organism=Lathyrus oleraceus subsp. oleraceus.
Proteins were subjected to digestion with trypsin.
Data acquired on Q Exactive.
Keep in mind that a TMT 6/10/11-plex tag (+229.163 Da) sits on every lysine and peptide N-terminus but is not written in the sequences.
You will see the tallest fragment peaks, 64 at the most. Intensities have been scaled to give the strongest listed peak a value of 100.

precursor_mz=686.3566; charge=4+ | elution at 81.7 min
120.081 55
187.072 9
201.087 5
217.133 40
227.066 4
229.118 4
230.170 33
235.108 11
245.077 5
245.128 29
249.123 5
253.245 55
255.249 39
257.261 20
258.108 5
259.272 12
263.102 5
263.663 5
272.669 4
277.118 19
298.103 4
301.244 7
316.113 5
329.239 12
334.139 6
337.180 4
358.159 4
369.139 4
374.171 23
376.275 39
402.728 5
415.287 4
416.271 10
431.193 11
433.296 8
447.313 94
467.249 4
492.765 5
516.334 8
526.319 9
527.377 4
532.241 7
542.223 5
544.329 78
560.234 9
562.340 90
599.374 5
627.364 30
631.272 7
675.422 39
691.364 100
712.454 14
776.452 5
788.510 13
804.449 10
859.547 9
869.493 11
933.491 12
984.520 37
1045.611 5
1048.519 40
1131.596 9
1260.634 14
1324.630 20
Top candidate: VSQM[Oxidation]IEDFEPFEGEALLDAK
Conf.: high, 99%
Close rivals: -
Modifications: oxidation on M4
Monoisotopic mass: 2741.3875 Da
Cleavages seen: 15 of 19
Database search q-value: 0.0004
Residues the ladder does not order: F8-E9, P10-E12, G13-E14
Explained peaks: {"immonium F": 120.081, "internal EG": 187.072, "internal EA": 201.087, "internal PF-CO": 217.133, "internal ED-H2O": 227.066, "internal LD": 229.118, "intact tag": 230.170, "internal DF-CO": 235.108, "internal ED": 245.077, "internal PF": 245.128, "internal FE-CO": 249.123, "internal GEA": 258.108, "internal DF": 263.102, "y3-H2O^2": 272.669, "internal FE": 277.118, "internal EGE-H2O": 298.103, "a1": 301.244, "internal EGE": 316.113, "b1": 329.239, "internal FEG": 334.139, "internal IED": 358.159, "internal FEP": 374.171, "y1": 376.275, "b2": 416.271, "internal PFEG": 431.193, "y2": 447.313, "a3": 516.334, "b3-H2O": 526.319, "b3": 544.329, "internal PFEGE": 560.234, "y3": 562.340, "b4-CH4SO": 627.364, "internal PFEGEA": 631.272, "y4": 675.422, "b4": 691.364, "a5": 776.452, "y5": 788.510, "b5": 804.449, "y6": 859.547, "b6-CH4SO": 869.493, "b6": 933.491, "b7-CH4SO": 984.520, "y8": 1045.611, "b7": 1048.519, "b8-CH4SO": 1131.596, "b9-CH4SO": 1260.634, "b9": 1324.630}